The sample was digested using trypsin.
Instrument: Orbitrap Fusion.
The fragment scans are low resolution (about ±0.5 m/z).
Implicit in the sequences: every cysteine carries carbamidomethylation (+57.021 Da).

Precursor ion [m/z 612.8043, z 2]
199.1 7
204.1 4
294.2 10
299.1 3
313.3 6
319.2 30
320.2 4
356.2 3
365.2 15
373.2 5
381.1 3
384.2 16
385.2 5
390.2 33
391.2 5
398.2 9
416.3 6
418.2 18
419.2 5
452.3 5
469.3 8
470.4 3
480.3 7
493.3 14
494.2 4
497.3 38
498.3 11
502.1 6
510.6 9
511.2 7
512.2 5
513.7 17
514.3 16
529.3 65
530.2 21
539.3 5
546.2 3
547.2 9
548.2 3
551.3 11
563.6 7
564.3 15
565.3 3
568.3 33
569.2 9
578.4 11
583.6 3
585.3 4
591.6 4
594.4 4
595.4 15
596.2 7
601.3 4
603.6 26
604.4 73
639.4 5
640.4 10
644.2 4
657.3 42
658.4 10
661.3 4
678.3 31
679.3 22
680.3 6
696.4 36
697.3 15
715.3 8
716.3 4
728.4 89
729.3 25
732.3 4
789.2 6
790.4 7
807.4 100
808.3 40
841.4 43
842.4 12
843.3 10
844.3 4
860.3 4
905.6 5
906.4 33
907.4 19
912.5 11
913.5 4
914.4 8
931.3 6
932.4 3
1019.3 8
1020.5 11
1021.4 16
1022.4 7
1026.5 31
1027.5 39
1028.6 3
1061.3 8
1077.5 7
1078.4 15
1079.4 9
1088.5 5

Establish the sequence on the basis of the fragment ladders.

Precursor record: m/z 612.8043 | charge 2+ | neutral mass 1223.594 Da.

y series, reading in from the C-terminus, initial value water plus a proton (19.018):
y2 294.2: +275.2 = a gap, perhaps C(+57.02) + D, or F + K/Q, or K/Q + M(+15.99)
y3 365.2: +71.0 = A
y4 493.3: +128.1 = K/Q
y5 564.3: +71.0 = A
y6 678.3: +114.0 = N
y7 807.4: +129.1 = E
y8 906.4: +99.0 = V
y9 1020.5: +114.1 = N
y10 1077.5: +57.0 = G
Interval from the last y ion to the full peptide (MH+): 147.1 = F

Stepping through the b ions from the N-terminus, beginning from a proton (1.007):
b ion 319.2: +318.2 = a gap of unknown composition
b ion 418.2: +99.0 = V
b ion 547.2: +129.0 = E
b ion 732.3: +185.1 = a gap, perhaps A + N, or G + K/Q
b ion 860.3: +128.0 = K/Q
b ion 931.3: +71.0 = A
b ion 1078.4: +147.1 = F
From the last b ion to the whole peptide (MH+ - H2O): 128.2 = K/Q

Matched peptide: FGNVENAQAFK. Calculated mass: 1223.593 Da. The masses do not tell K from Q, so that choice is not read from the ladders.

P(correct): 99%
Interpreted peaks: 294.2 -> y2, 365.2 -> y3, 493.3 -> y4, 564.3 -> y5, 678.3 -> y6, 807.4 -> y7, 906.4 -> y8, 1020.5 -> y9, 510.6 -> y9 2+, 1077.5 -> y10, 539.3 -> y10 2+, 319.2 -> b3, 418.2 -> b4, 547.2 -> b5, 732.3 -> b7, 860.3 -> b8, 931.3 -> b9, 1078.4 -> b10, 790.4 -> y7-NH3, 644.2 -> b6-NH3, 715.3 -> b7-NH3, 914.4 -> b9-NH3, 390.2 -> a4, 603.6 -> precursor-H2O 2+, 419.2 -> b4 isotope, 494.2 -> y4 isotope, 548.2 -> b5 isotope, 565.3 -> y5 isotope, 716.3 -> b7-NH3 isotope, 808.3 -> y7 isotope, 907.4 -> y8 isotope, 932.4 -> b9 isotope, 1079.4 -> b10 isotope